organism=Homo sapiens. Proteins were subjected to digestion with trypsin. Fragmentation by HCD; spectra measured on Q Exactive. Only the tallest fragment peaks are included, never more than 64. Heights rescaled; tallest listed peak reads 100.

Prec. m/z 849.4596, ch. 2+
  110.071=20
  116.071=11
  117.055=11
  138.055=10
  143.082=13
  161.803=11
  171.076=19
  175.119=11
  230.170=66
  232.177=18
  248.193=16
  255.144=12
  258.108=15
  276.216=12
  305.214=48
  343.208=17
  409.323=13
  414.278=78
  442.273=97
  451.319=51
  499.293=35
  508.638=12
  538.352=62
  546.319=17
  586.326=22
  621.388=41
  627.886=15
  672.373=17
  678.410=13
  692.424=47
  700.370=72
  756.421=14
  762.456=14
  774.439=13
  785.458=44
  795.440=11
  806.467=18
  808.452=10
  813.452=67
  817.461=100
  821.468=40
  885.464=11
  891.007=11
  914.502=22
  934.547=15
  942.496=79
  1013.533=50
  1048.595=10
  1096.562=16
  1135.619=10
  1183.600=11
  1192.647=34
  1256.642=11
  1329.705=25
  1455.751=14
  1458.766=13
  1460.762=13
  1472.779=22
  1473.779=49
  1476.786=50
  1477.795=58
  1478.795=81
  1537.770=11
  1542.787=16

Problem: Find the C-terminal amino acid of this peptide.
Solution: Lysine, K.

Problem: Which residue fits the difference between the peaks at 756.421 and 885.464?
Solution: The observed gap, 129.043, agrees with the residue mass of glutamate (E), 129.043.

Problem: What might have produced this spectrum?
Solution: (tmtpro)-HGSNIEAM(ox)SK(tmtpro)
Posterior probability: 99%

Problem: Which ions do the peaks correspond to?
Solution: 451.319 [y1+], 538.352 [y2+], 756.421 [y4+], 885.464 [y5+], 1256.642 [y9+], 442.273 [b1+], 499.293 [b2+], 586.326 [b3+], 700.370 [b4+], 813.452 [b5+], 942.496 [b6+], 1013.533 [b7+], 621.388 [y3-CH4SO+], 692.424 [y4-CH4SO+], 821.468 [y5-CH4SO+], 934.547 [y6-CH4SO+], 1048.595 [y7-CH4SO+], 1135.619 [y8-CH4SO+], 1192.647 [y9-CH4SO+], 795.440 [b5-H2O+], 1096.562 [b8-CH4SO+], 1183.600 [b9-CH4SO+], 414.278 [a1+], 672.373 [a4+], 785.458 [a5+], 914.502 [a6+], 817.461 [precursor-CH4SO++], 110.071 [immonium H], 305.214 [whole tag]

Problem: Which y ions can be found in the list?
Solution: y1, y2, y4, y5 and y9.